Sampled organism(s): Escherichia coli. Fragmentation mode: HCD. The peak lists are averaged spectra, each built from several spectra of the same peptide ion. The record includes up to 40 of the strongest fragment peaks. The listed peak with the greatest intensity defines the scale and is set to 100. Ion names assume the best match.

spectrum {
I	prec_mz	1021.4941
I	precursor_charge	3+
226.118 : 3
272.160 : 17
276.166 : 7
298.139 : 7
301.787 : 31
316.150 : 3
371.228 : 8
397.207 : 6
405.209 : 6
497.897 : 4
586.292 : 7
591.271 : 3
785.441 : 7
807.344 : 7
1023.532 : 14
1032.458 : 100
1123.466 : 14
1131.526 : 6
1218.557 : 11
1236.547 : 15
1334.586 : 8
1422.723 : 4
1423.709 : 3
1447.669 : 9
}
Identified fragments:
276.166 → y2
405.209 → y3
591.271 → y5
807.344 → y7
1032.458 → y9
1131.526 → y10
1218.557 → y11
226.118 → int PQ
298.139 → int LDS-H2O
316.150 → int LDS
Potential peptides:
1. ALVENGVAT[Phospho]VQAGAGVVLDSVPQSEADETR: weak, 50%
2. ALVENGVATVQAGAGVVLDS[Phospho]VPQSEADETR: very weak, 10%